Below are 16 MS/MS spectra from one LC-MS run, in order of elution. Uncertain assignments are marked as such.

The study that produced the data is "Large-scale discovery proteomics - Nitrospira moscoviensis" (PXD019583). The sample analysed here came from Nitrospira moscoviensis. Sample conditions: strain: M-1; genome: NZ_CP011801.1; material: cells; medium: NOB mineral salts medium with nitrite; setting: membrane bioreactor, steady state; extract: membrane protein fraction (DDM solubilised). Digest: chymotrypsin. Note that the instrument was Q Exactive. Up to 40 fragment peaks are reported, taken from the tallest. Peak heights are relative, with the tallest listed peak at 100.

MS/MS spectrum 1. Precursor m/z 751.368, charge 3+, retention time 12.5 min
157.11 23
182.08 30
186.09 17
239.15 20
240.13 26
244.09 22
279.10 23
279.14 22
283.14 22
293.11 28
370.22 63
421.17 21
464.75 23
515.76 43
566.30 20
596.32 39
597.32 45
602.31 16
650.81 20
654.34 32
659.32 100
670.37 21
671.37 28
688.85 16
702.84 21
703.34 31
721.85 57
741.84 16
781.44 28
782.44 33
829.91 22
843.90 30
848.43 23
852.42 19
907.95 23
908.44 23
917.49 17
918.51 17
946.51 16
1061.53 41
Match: RFVGARNNDTAN[Deamidated]SPGQKQGSF (65%) / RFVGARN[Deamidated]NDTANSPGQKQGSF (5%) / RFVGARNN[Deamidated]DTANSPGQKQGSF (5%) / something else (25%)
The site of the modification is ambiguous.
Peaks accounted for (first sequence): b_12++ at 659.32, b_9++ at 515.76, int PGQKQG at 596.32, b_13++ isotope at 703.34, b_16++ at 843.90, b_17++ at 907.95, y_8 at 848.43, int PGQ at 283.14, b_6-NH3 at 670.37, b_13++ at 702.84, y_4-NH3 at 421.17, b_12-NH3++ at 650.81, y_5 at 566.30

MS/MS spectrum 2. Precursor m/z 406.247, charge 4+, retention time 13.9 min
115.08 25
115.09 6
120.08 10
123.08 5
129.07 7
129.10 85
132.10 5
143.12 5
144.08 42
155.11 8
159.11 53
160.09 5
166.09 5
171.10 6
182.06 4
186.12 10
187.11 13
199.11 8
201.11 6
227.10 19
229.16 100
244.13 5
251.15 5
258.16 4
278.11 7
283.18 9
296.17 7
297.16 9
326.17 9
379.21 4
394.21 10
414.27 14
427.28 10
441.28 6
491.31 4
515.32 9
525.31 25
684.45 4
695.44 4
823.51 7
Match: SVKKLPEVAGAQGKPL (90%)
Calculated monoisotopic mass: 1620.9563 Da
Share of listed intensity explained: 40%
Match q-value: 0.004
Protein match: Uncharacterized protein (NITMOv2_4475, A0A0K2GIZ3)
Cleavage: one end was not made by the enzyme
Peaks accounted for: y_2 at 229.16, a_2 at 159.11, y_5-NH3 at 525.31, y_4 at 414.27, b_2 at 187.11, int GKP at 283.18, int PEV at 326.17, b_8++ at 441.28, y_1 at 132.10

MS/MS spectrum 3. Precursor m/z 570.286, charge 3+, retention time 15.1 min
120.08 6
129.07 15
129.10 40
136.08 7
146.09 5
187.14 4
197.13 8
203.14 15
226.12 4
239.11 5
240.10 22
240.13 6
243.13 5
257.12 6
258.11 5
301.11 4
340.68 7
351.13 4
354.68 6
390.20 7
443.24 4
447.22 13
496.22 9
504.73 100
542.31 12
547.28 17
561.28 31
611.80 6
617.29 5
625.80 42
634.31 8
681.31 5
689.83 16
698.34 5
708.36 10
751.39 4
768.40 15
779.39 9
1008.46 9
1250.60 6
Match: SRAQQHANDLEQQLA (99%)
Calculated monoisotopic mass: 1707.8289 Da
Share of listed intensity explained: 66%
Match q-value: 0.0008
Protein match: Putative Outer membrane protein, OmpA/MotB family (NITMOv2_0198, A0A0K2G6R5)
Cleavage: one end was not made by the enzyme
Peaks accounted for: b_9++ at 504.73, b_11++ at 625.80, b_10++ at 561.28, int EQ-H2O at 240.10, b_12++ at 689.83, y_2 at 203.14, b_8++ at 447.22, b_6 at 708.36, b_9-NH3++ at 496.22, b_9 at 1008.46, b_7 at 779.39, b_7++ at 390.20, b_6++ at 354.68, b_11 at 1250.60, int QQ at 257.12, int EQ at 258.11, b_11-NH3++ at 617.29, int LE at 243.13, b_12-NH3++ at 681.31, b_4 at 443.24, a_7 at 751.39, int AND at 301.11

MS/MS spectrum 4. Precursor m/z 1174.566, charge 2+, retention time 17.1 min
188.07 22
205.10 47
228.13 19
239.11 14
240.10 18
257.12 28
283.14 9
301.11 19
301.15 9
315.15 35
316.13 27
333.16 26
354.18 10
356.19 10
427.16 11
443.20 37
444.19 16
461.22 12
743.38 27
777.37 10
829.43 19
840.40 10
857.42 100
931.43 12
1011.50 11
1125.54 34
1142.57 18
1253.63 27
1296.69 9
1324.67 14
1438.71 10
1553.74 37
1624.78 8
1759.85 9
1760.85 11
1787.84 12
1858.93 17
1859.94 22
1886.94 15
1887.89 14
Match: AAGTATNRNPGNKANDAYVQQW at M+1 (99%)
Calculated monoisotopic mass: 2346.1101 Da
Share of listed intensity explained: 79%
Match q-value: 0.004
Protein match: Alginate export domain-containing protein (NITMOv2_4425, A0A0K2GIM6)
Peaks accounted for: b_9 at 857.42, y_1 at 205.10, b_16 at 1553.74, y_3-H2O at 443.20, y_2-H2O at 315.15, b_12 at 1125.54, int QQ at 257.12, b_8 at 743.38, b_13 at 1253.63, y_2-NH3 at 316.13, y_2 at 333.16, int AND at 301.11, a_9 at 829.43, int VQ at 228.13, y_3-NH3 at 444.19, b_14 at 1324.67, b_18 at 1787.84, y_3 at 461.22, b_11 at 1011.50, y_15 at 1760.85, b_5-H2O at 354.18, b_15 at 1438.71, int VQQ at 356.19, b_9-NH3 at 840.40, b_16++ at 777.37, b_4-H2O at 283.14, b_4 at 301.15, a_18 at 1759.85, b_17 at 1624.78

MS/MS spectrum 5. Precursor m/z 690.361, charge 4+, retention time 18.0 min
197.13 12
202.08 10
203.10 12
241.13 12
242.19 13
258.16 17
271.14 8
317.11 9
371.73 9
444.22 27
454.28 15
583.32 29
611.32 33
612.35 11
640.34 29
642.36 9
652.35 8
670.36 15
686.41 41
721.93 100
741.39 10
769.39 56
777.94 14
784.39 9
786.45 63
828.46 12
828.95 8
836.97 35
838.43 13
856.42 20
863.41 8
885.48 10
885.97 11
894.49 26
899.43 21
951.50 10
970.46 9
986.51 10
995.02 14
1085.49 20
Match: ADTRPVESNDTEAGKSSNRRIEIVL at M+1 (90%)
Calculated monoisotopic mass: 2756.4053 Da
Share of listed intensity explained: 75%
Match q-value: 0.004
Protein match: OmpA-like domain-containing protein (NITMOv2_2507, A0A0K2GD97)
Peaks accounted for: y_13++ at 721.93, y_14++ at 786.45, b_7 at 769.39, y_12++ at 686.41, y_15++ at 836.97, b_6 at 640.34, b_4 at 444.22, y_16++ at 894.49, b_10 at 1085.49, b_8 at 856.42, int TR at 258.16, int TRPV at 454.28, y_18++ at 995.02, y_14-NH3++ at 777.94, y_15-NH3++ at 828.46, int PV at 197.13, a_6 at 612.35, y_16-NH3++ at 885.97, y_17++ at 951.50, int SN at 202.08, y_16-H2O++ at 885.48, y_18-NH3++ at 986.51, a_7 at 741.39, b_9 at 970.46, int SND at 317.11, b_5++ at 271.14

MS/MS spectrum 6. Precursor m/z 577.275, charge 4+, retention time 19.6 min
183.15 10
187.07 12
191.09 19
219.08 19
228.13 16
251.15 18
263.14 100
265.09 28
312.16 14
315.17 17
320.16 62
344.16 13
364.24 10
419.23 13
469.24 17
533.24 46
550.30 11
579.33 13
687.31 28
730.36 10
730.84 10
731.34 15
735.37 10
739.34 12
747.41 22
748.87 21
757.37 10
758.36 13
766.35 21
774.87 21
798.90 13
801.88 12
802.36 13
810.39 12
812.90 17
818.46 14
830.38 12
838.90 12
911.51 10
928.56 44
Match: M[Oxidation]AKADPGAAGRQMEEIRAEQM (90%)
Calculated monoisotopic mass: 2305.0613 Da
Share of listed intensity explained: 39%
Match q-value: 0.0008
Protein match: Peptidoglycan-associated protein (pal, A0A0K2GHI3)
Cleavage: one end was not made by the enzyme
Peaks accounted for: b_5 at 533.24, b_7 at 687.31, y_13-NH3++ at 766.35, y_13++ at 774.87, a_2 at 191.09, b_2 at 219.08, b_5-CH4SO at 469.24, int KAD at 315.17, y_12-NH3++ isotope at 731.34, b_7++ at 344.16, b_8 at 758.36, y_12++ at 739.34, y_15-NH3++ at 830.38, y_15++ at 838.90, y_14-NH3++ at 801.88, y_14++ at 810.39, y_12-NH3++ at 730.84, y_6-NH3 at 730.36

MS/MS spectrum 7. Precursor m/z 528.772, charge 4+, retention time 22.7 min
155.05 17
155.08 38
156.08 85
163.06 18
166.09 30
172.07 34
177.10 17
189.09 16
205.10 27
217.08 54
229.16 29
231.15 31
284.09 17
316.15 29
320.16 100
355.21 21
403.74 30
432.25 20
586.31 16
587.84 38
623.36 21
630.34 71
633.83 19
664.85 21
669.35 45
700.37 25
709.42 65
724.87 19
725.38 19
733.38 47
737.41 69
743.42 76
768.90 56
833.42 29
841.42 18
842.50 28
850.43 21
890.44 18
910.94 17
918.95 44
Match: KFGNEAQAARDELQRIEH (90%)
Calculated monoisotopic mass: 2111.0508 Da
Share of listed intensity explained: 27%
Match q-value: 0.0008
Protein match: Uncharacterized protein (NITMOv2_0954, A0A0K2G8V4)
Cleavage: one end was not made by the enzyme
Peaks accounted for: y_1 at 156.08, y_13++ at 768.90, y_12++ at 733.38, y_11++ at 669.35, y_16++ at 918.95, y_14++ at 833.42, y_10++ at 633.83, y_12-NH3++ isotope at 725.38, y_12-NH3++ at 724.87, y_15++ at 890.44

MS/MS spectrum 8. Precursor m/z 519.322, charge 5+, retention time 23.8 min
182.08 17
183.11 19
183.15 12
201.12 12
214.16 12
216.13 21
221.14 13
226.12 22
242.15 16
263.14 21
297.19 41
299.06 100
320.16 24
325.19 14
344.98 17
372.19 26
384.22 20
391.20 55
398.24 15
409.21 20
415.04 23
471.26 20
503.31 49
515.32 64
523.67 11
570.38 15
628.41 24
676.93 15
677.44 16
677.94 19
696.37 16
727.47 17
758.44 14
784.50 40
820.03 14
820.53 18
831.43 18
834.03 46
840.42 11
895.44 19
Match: SKPIRVKVPIHVVGGVPAGVKEGGVL (90%)
Calculated monoisotopic mass: 2591.5639 Da
Share of listed intensity explained: 19%
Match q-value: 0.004
Protein match: Large ribosomal subunit protein bL25 (rplY, A0A0K2G7Z5)
Cleavage: one end was not made by the enzyme
Peaks accounted for: b_16++ at 834.03, b_15++ at 784.50, b_11++ at 628.41, b_2 at 216.13, b_12++ at 677.94, b_13++ at 727.47, y_8 at 758.44

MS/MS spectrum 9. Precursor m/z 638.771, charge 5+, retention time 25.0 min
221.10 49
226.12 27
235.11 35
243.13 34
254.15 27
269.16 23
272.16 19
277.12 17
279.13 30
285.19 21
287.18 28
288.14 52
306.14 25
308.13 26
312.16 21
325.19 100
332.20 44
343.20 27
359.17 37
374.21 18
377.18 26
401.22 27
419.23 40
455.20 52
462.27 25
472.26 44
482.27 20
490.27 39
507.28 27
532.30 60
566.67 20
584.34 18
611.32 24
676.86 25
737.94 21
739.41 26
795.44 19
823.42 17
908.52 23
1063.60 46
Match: EISMSKPIRVKVPIHVVGGVPAGVKEGGVLH (60%) / something else (40%)
Peaks accounted for: int GVPA at 325.19, y_11++ at 532.30, y_11 at 1063.60, b_2 at 243.13, int GVP at 254.15, int PAG at 226.12, y_7 at 739.41, y_6 at 611.32, y_2 at 269.16, int GVK at 285.19, b_3-H2O at 312.16, y_5 at 482.27

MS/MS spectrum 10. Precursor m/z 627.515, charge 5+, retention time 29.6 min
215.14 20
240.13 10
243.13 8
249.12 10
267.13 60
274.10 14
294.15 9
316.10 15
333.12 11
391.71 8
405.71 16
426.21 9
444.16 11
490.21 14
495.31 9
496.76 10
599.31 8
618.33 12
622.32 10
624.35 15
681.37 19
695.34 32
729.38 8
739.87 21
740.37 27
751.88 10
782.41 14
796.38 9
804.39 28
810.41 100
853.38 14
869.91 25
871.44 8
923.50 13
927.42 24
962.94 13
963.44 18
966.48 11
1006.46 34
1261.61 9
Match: VVPARAVEGEISADMENEMWQKAPRRY at M+1 (90%)
Calculated monoisotopic mass: 3131.5281 Da
Share of listed intensity explained: 34%
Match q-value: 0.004
Protein match: Putative Nitrite oxidoreductase, cytochrome c containing membrane subunit (NITMOv2_3640, A0A0K2GHE3)
Peaks accounted for: y_16++ at 1006.46, y_12++ at 804.39, y_11++ isotope at 740.37, y_13++ at 869.91, y_14++ at 927.42, y_11++ at 739.87, y_15++ isotope at 963.44, int PARAVE at 624.35, int SAD at 274.10, y_15++ at 962.94, y_9++ at 618.33, int PARAV at 495.31

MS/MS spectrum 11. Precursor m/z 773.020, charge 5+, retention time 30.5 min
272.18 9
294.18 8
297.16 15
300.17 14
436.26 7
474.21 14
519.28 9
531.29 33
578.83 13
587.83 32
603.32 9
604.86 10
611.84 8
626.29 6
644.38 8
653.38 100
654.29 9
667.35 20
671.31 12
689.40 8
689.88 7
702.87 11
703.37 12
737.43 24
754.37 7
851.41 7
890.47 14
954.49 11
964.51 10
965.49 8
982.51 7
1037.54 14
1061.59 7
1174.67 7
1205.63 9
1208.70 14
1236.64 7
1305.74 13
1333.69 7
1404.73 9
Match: LWENGAPTLPPVERVPDFPAQAPAPPGETVKSHKIL at M+2 (60%) / something else (40%)
Peaks accounted for: y_12++ at 653.38, y_14++ at 737.43, int PAQ at 297.16, y_11 at 1208.70, b_2 at 300.17, y_12 at 1305.74, b_6 at 671.31, y_11++ at 604.86, b_13 at 1404.73, b_6-NH3 at 654.29, b_34+++ at 1205.63, a_2 at 272.18, b_9-NH3 at 965.49, int PPV at 294.18, y_12-H2O++ at 644.38, b_9 at 982.51, b_8-H2O at 851.41

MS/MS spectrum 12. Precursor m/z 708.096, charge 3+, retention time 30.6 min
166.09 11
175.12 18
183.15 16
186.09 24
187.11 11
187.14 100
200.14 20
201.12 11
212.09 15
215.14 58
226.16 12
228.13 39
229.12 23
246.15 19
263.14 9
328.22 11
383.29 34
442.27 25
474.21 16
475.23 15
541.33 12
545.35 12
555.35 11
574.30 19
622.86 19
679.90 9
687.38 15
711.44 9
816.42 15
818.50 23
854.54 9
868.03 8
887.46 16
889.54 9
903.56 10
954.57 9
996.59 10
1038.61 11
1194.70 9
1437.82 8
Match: TIINIKGVDKRLVGQVAANL (90%)
Calculated monoisotopic mass: 2121.2634 Da
Share of listed intensity explained: 49%
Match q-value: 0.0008
Protein match: Large ribosomal subunit protein uL6 (rplF, A0A0K2G9V7)
Cleavage: one end was not made by the enzyme
Peaks accounted for: a_2 at 187.14, b_2 at 215.14, y_2-H2O at 228.13, b_4 at 442.27, int GQ at 186.09, b_15++ at 818.50, y_2-NH3 at 229.12, y_2 at 246.15, b_5 at 555.35, b_3 at 328.22, b_17++ at 903.56, b_9 at 954.57, b_16++ at 868.03

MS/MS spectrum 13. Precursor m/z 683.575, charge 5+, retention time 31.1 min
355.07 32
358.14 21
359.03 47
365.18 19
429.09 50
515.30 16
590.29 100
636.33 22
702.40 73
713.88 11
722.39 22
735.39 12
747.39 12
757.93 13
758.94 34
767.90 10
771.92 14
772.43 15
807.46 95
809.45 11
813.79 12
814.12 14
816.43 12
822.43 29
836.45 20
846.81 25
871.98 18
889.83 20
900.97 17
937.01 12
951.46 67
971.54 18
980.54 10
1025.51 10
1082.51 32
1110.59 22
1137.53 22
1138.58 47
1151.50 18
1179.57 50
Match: not identified

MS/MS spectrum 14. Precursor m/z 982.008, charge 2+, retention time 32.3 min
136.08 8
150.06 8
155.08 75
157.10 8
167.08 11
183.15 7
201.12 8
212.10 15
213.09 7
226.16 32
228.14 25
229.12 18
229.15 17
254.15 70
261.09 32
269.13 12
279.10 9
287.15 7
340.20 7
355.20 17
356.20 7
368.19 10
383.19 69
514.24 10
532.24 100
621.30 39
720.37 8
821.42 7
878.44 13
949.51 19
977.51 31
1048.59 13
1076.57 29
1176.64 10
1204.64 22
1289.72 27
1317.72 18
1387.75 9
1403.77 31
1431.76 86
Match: FRTTDVTGVVQLNPGVEM (99%)
Calculated monoisotopic mass: 1961.9881 Da
Share of listed intensity explained: 87%
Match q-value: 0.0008
Protein match: Elongation factor Tu (tufB, A0A0K2G9S8)
Cleavage: one end was not made by the enzyme
Peaks accounted for: y_5 at 532.24, b_13 at 1431.76, int PG at 155.08, int PGV at 254.15, int PGVE at 383.19, b_5 at 621.30, y_2-H2O at 261.09, a_13 at 1403.77, b_9 at 977.51, b_10 at 1076.57, a_12 at 1289.72, int VQ at 228.14, b_11 at 1204.64, a_9 at 949.51, b_12 at 1317.72, int VE at 229.12, int NP at 212.10, b_8 at 878.44, int NPG at 269.13, a_11 at 1176.64, y_5-H2O at 514.24, int NPGV at 368.19, y_2 at 279.10, int VT at 201.12, b_6 at 720.37, int GV at 157.10, y_1 at 150.06, int QLN at 356.20, b_2-NH3 at 287.15, b_7 at 821.42

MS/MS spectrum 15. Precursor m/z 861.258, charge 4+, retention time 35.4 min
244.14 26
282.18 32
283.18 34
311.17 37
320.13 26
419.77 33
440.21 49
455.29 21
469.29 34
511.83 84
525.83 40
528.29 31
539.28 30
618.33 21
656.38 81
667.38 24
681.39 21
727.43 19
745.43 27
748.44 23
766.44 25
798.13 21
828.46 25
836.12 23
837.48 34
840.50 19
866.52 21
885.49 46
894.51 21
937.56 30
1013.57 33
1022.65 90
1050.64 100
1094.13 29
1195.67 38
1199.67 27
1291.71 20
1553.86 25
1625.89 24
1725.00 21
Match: SRIGNKPIAIPGGVEVKVAGPTVSVKGPLGKLDW at M+2 (90%)
Calculated monoisotopic mass: 3438.9715 Da
Share of listed intensity explained: 66%
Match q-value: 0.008
Protein match: Large ribosomal subunit protein uL6 (rplF, A0A0K2G9V7)
Peaks accounted for: b_10 at 1050.64, a_10 at 1022.65, b_6 at 656.38, int PGGVE at 440.21, y_8 at 885.49, b_10++ at 525.83, y_24++ at 1195.67, int PGGV at 311.17, int KGP at 283.18, b_9++ at 469.29, y_9 at 1013.57, int PIA at 282.18, b_5 at 528.29, int PGGVEV at 539.28, b_9 at 937.56, y_11 at 1199.67, b_15++ at 745.43, y_2 at 320.13, b_2 at 244.14, y_15 at 1553.86, y_7 at 828.46, b_8 at 866.52, y_5 at 618.33

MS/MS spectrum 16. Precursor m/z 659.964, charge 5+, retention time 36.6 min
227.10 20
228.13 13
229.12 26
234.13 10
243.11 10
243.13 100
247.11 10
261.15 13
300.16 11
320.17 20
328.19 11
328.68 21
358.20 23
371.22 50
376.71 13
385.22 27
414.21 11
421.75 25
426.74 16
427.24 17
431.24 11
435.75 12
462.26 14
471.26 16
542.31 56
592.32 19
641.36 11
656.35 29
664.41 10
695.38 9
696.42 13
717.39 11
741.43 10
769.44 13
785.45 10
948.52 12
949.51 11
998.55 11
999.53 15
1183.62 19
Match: REGAKNITAGANPM[Oxidation]EIKRGIDKAVEVVVAEL at M+1 (90%)
Calculated monoisotopic mass: 3293.7766 Da
Share of listed intensity explained: 65%
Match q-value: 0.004
Protein match: Chaperonin GroEL (groEL, A0A0K2G9S5)
Peaks accounted for: y_2-H2O at 243.13, b_5 at 542.31, b_6 at 656.35, b_7++ at 385.22, int ID at 229.12, b_6++ at 328.68, b_6-NH3++ at 320.17, b_12 at 1183.62, b_12++ at 592.32, b_8-H2O++ isotope at 427.24, b_9++ at 471.26, b_8-H2O++ at 426.74, b_9-H2O++ at 462.26, y_2 at 261.15, b_7-NH3++ at 376.71, int NI at 228.13, b_7 at 769.44, b_8++ at 435.75, int VEV at 328.19, b_4 at 414.21, int AVE at 300.16, b_10 at 998.55, int GAN at 243.11